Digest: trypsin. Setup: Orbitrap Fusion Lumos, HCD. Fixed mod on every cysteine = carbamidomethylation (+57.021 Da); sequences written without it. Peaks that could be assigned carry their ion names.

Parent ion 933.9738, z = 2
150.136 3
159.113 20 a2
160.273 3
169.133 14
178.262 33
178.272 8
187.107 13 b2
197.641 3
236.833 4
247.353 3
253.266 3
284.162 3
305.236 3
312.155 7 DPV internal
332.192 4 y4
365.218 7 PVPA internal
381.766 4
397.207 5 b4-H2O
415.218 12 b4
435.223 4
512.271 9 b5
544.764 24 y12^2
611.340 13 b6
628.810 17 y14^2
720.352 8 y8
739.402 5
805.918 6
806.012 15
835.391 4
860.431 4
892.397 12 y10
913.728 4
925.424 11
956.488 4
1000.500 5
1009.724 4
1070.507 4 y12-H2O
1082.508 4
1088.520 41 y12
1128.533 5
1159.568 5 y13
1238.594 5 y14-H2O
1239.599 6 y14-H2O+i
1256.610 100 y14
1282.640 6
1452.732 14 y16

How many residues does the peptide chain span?
Residue count: 20.

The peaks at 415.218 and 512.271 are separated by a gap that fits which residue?
Measured gap 97.053 versus residue mass 97.053: a match to proline (P).

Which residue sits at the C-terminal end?
Lysine, written K.

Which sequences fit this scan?
SVIDPVPAPVGDSSVDGGAK - 0.99

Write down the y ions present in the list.
y4, y8, y10, y12, y13, y14 and y16.

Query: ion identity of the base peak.
Ion y14 is the peak at m/z 1256.610: the last 14 residues (PAPVGDSSVDGGAK), charge 1+.

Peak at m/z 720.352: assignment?
The ion observed at m/z 720.352 is y8. It represents the last 8 residues (SSVDGGAK), charge 1+.

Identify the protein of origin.
non-specific serine/threonine protein kinase (PAK2, A0A096MQ55, Papio anubis), residues 197 to 216.